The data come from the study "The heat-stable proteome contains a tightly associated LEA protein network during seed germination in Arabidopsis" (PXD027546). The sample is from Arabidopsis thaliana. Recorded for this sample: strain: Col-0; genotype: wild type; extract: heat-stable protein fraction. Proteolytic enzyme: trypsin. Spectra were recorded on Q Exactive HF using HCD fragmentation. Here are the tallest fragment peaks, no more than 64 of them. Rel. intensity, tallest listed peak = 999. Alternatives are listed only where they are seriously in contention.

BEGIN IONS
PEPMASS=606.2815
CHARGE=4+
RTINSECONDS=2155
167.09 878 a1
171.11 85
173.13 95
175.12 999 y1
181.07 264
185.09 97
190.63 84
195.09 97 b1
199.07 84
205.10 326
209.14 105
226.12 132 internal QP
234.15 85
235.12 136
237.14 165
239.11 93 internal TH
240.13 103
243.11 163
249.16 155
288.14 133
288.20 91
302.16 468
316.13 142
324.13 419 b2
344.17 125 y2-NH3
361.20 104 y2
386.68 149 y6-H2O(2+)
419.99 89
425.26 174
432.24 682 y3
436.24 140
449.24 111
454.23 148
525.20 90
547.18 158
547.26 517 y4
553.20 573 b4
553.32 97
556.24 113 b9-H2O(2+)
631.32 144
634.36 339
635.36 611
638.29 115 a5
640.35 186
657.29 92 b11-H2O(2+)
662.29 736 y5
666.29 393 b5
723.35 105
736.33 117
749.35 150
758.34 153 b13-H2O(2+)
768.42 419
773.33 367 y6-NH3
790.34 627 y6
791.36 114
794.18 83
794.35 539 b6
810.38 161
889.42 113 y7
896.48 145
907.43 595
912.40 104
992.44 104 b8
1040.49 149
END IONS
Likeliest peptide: [Carbamidomethyl]-HEDNIQPTHTTTTVQDDAWR
Confidence: 45%
Could also be: H[Carbamidomethyl]EDNIQPTHTTTTVQDDAWR, 35%; HE[Carbamidomethyl]DNIQPTHTTTTVQDDAWR, 10%
Same sequence; the site is what is uncertain.
Neutral mass: 2421.097 Da